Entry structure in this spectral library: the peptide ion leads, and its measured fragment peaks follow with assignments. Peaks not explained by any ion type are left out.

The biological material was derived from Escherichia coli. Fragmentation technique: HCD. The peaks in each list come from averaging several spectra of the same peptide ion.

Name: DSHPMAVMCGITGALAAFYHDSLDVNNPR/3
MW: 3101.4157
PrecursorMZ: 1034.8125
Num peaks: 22
322.114 64 b_3-H2O
340.125 100 b_3
399.206 18 internal PMAV
583.781 28 y_10²⁺
599.327 53 y_5
639.254 29 b_6
641.773 19 b_13-H2O²⁺
686.296 25 b_14²⁺
714.355 23 y_6
738.322 29 b_7
914.472 49 y_8
915.464 24 y_8 isotope
1029.495 59 y_9
1117.539 21 y_21²⁺
1166.556 63 y_10
1183.063 36 y_22²⁺
1232.585 21 y_23²⁺
1329.622 49 y_11
1382.167 64 y_26²⁺
1476.692 48 y_12
1547.725 37 y_13
1618.750 32 y_14
Match probability: 99%

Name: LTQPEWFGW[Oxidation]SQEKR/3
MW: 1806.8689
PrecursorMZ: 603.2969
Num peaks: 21
159.091 63 immonium W
175.119 95 y_1
187.144 72 a_2
197.128 58 b_2-H2O
199.108 49 internal PE-CO
215.139 40 b_2
227.102 89 internal PE
303.213 55 y_2
325.188 28 b_3-H2O
413.180 40 internal PEW
416.206 60 y_6-H2O²⁺
527.262 30 y_8²⁺
620.293 45 y_9²⁺
647.350 57 y_5
733.345 100 y_11²⁺
788.370 33 y_12-H2O²⁺
788.863 45 y_12-NH3²⁺
831.409 55 y_6-H2O
906.439 70 y_7
1053.510 48 y_8
1239.588 29 y_9
Match probability: 99%

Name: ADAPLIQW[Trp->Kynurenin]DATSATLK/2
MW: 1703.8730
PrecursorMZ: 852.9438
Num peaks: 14
129.102 100 y_1-H2O
130.086 30 y_1-NH3
147.113 53 y_1
187.072 40 b_2
258.107 25 b_3
282.180 30 internal APL
355.160 29 b_4
468.244 53 b_5
724.395 63 y_13²⁺
806.423 32 y_8
996.503 67 y_9
1107.538 36 y_10-NH3
1124.562 78 y_10
1237.645 48 y_11
Match probability: 99%